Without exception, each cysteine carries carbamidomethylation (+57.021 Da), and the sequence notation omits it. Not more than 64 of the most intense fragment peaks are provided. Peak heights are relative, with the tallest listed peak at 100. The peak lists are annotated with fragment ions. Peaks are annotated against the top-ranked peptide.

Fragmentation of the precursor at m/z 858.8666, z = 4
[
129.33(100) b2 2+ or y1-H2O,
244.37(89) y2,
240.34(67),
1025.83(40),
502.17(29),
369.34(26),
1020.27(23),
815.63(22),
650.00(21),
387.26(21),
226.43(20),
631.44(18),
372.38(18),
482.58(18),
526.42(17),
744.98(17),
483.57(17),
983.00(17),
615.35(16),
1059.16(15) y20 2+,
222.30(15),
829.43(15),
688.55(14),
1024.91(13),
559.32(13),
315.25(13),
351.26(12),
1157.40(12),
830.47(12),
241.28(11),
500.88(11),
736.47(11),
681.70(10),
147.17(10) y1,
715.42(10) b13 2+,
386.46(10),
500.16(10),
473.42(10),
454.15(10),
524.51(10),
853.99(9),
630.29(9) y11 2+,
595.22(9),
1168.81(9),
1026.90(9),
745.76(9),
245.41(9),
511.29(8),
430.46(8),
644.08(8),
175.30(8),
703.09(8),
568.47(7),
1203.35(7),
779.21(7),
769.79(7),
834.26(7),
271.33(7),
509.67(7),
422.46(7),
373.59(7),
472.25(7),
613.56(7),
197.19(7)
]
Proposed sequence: EKSVGDEEDVPMICGGMGNAPVGMM(+15.99)SSEYDPK
Confidence in the match: speculative
Alternatives: EKSVGDEEDVPMICGGMGNAPVGM(+15.99)MSSEYDPK (speculative); DTNPEDGVVISEHGEDEMDMESEKEEEKPK (speculative)
Neutral mass: 3431.437 Da

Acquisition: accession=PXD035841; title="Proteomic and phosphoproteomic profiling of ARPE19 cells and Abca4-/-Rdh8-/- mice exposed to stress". Species in the dataset: Homo sapiens and Mus musculus. The sample: genotype: Abca4-/-Rdh8-/- double knockout; material: retina. Proteolysis: trypsin. Fragmentation by HCD; spectra measured on Orbitrap Fusion Lumos. The fragment scans are low resolution (about ±0.5 m/z).